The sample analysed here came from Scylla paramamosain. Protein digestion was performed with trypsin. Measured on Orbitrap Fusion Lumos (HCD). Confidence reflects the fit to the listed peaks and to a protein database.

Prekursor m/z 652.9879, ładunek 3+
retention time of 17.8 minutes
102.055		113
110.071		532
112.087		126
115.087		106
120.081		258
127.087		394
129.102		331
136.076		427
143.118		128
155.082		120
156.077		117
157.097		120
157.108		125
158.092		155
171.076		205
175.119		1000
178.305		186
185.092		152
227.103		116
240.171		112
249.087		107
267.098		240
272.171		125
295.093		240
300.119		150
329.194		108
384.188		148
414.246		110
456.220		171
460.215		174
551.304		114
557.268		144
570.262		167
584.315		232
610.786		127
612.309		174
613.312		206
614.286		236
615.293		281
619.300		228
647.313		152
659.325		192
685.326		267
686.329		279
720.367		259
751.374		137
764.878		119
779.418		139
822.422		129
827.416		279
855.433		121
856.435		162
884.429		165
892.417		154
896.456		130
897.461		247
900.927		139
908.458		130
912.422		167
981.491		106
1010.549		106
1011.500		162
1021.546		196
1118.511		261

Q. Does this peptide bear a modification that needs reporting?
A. No reportable modification.

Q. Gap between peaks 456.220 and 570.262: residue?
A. It works out to 114.042, which fits asparagine (N) (residue mass 114.043).

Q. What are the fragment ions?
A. [(175.119, "y1 +R"), (720.367, "y6"), (892.417, "y8 +GD"), (1118.511, "y10 +PE"), (751.374, "y13++ +NLR"), (900.927, "y16++ +PSD"), (456.220, "b4"), (570.262, "b5 +N"), (619.300, "b11++"), (157.108, "y1-H2O"), (158.092, "y1-NH3"), (384.188, "y3-NH3"), (822.422, "b7-NH3"), (610.786, "b11-NH3++"), (647.313, "precursor-NH3+++"), (300.119, "internal PSD"), (102.055, "imm E"), (112.087, "imm R-NH3"), (120.081, "imm F")]

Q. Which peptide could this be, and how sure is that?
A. RPSDNLRPEGDFTAPER (0.99)

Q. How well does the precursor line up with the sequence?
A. Compared with the calculated m/z (652.9889), the error amounts to -1.6 ppm.